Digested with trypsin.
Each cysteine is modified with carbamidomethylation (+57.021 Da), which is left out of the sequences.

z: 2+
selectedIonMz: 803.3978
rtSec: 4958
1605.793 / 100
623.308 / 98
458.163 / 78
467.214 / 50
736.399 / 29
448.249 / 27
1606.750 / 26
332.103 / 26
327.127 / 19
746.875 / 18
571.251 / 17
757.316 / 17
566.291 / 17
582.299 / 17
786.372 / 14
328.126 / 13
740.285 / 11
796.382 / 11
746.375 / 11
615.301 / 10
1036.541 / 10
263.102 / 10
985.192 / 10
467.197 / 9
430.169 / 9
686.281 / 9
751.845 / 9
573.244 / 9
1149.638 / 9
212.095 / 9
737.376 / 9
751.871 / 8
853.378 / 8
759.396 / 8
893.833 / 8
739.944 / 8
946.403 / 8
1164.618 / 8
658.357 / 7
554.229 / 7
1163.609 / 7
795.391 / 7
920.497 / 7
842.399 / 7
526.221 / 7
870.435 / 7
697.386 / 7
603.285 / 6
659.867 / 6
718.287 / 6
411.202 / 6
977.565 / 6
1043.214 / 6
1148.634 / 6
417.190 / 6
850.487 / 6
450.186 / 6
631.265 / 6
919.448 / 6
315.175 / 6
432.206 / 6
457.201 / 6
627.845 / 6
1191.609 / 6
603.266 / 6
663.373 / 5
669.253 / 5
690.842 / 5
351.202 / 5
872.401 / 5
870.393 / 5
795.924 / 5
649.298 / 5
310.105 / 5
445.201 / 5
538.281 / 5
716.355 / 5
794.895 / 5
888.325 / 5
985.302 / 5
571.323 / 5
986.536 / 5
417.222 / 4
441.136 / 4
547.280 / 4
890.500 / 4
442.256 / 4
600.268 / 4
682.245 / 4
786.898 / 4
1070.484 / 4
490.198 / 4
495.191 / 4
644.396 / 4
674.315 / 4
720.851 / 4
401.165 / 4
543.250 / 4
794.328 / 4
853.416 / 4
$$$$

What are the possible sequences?
NPDMLDALIGVYER
Reliability: high, 99%

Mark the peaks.
b3-NH3 = 310.105 | b3 = 327.127 | b4-NH3 = 441.136 | b4 = 458.163 | y3 = 467.214 | b5-NH3 = 554.229 | y4 = 566.291 | b5 = 571.251 | y5 = 623.308 | b6-NH3 = 669.253 | b6 = 686.281 | y6 = 736.399 | y13-H2O++ = 737.376 | b7-NH3 = 740.285 | y13++ = 746.375 | y13++ M+1 = 746.875 | b7 = 757.316 | precursor-NH3++ = 794.895 | precursor-NH3++ M+1 = 795.391 | a8 = 842.399 | b8-NH3 = 853.378 | b8 = 870.393 | y8 = 920.497 | y10 = 1148.634 | y10 M+1 = 1149.638 | precursor = 1605.793